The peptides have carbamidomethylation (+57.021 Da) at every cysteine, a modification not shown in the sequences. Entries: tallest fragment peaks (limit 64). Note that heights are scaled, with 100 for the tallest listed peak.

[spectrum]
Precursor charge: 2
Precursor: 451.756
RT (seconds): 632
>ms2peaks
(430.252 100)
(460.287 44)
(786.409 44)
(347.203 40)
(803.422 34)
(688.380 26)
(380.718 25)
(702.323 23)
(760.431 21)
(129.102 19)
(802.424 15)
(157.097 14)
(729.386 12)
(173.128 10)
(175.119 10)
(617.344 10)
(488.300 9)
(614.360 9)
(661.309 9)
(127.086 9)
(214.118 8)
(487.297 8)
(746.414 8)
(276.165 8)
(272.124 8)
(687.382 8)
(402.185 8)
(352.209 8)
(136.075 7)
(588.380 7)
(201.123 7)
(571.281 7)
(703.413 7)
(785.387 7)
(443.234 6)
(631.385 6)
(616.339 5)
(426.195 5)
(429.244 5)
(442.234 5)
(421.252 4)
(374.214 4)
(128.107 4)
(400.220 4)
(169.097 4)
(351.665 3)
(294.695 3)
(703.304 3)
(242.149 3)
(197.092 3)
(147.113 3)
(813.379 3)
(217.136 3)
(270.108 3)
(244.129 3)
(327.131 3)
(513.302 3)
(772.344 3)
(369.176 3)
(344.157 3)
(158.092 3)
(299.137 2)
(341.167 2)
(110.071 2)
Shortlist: unknown

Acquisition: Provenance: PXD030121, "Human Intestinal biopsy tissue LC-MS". Organism of origin: Homo sapiens. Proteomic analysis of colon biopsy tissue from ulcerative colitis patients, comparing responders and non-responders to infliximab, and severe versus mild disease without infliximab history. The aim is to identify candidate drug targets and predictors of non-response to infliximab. Recorded for this sample: material: colon biopsy tissue; clinical group: severe ulcerative colitis; treatment: none (no infliximab history). Protease for the digest: trypsin. The measurements used Orbitrap Exploris 480 as the mass spectrometer and HCD for fragmentation.